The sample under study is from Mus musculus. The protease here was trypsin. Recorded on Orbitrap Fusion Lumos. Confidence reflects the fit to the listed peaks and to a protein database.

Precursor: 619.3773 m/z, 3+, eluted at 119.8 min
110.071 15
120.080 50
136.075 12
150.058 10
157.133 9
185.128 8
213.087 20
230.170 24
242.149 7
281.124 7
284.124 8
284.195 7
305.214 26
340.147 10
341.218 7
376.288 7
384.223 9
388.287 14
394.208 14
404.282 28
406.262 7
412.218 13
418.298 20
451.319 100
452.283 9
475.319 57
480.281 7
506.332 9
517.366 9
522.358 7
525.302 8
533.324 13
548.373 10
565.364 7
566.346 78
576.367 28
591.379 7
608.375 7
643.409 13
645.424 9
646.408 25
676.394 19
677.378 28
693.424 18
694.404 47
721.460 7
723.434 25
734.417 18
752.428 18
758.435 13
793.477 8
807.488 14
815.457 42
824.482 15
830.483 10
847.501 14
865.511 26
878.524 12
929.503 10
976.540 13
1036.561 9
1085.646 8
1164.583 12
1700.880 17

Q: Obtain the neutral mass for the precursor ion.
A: 1855.110 Da, i.e. (m/z − 1.00728) × 3.

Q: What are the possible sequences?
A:
- SGPGLIGLGIIALQDK(tmtpro): very high

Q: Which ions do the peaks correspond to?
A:
- y1, 451.32
- y2, 566.35
- y3, 694.40
- y3-17, 677.38
- tag ion, 305.21
- b10, 865.51
- y3-18, 676.39
- b9-18, 734.42
- b9, 752.43
- y4, 807.49
- b5-18, 394.21
- b10-18, 847.50
- b5, 412.22
- y5, 878.52
- a5, 384.22
- b6, 525.30
- b4-18, 281.12
- internal-GLIG, 341.22
- internal-GLI, 284.20

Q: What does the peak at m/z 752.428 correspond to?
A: The ion b9 accounts for m/z 752.428: the first 9 residues (SGPGLIGLG), charge 1+.

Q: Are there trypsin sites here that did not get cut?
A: Zero missed sites.